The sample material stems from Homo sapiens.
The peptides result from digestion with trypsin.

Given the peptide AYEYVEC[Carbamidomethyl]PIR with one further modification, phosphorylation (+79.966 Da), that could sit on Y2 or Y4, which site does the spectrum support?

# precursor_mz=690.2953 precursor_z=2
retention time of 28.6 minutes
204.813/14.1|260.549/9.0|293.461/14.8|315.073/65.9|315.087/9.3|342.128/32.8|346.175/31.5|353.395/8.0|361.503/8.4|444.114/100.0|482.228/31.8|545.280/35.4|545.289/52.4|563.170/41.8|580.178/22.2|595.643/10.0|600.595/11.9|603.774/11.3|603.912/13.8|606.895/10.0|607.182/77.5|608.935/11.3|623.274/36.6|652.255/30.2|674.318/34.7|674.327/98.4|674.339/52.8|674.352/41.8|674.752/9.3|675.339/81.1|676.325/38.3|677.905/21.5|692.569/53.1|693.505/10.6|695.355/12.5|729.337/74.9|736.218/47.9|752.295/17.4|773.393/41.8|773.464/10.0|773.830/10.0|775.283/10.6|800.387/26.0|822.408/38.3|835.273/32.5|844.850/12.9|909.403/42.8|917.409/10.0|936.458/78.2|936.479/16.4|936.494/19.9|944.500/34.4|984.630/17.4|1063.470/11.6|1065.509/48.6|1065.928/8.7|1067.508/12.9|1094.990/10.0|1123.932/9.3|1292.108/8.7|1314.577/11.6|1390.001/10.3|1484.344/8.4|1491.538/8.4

Modified at Y2: AY[Phospho]EYVEC[Carbamidomethyl]PIR. The modification must be on Y2, not on Y4, to fit b2 at 315.073, b3 at 444.114 and y7 at 936.458.

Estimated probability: 90%
Identified fragments:
| m/z | ion |
|---|---|
| 315.073 | b2 |
| 444.114 | b3 |
| 545.289 | y4 |
| 607.182 | b4 |
| 674.327 | y5 |
| 773.393 | y6 |
| 936.458 | y7 |
| 1065.509 | y8 |